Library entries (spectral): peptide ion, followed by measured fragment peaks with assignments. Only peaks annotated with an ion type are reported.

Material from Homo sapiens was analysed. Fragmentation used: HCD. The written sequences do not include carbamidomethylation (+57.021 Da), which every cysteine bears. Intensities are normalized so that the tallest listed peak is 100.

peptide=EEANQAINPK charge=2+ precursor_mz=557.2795
244.165:100 "y2"
358.207:68 "y3"
542.328:57 "y5"
241.081:42 "b2-H2O"
231.097:39 "a2"
471.290:34 "y4"
259.091:31 "b2"
84.045:31 "imm(E-H2O)"
855.466:30 "y8"
129.102:28 "y1-H2O"
670.385:26 "y6"
147.112:26 "y1"
102.055:24 "a1"
186.087:23 "internal-AN"
84.081:23 "imm(K-NH3)"
554.219:20 "b5-H2O"
86.097:20 "imm(L/I)"
784.428:20 "y7"
341.180:19 "y3-NH3"
625.253:17 "b6-H2O"
312.119:15 "b3-H2O"
226.154:14 "y2-H2O"
653.357:13 "y6-NH3"
314.144:13 "internal-ANQ"
243.108:12 "internal-NQ"
426.160:12 "b4-H2O"
101.071:10 "imm(Q)"
130.086:10 "y1-NH3"
385.181:7 "internal-ANQA"
313.184:6 "internal-QAI"
767.396:6 "y7-NH3"
548.770:6 "precursor-NH3++"
87.055:6 "imm(N)"
443.185:5 "internal-EANQ"
Confidence: 0.99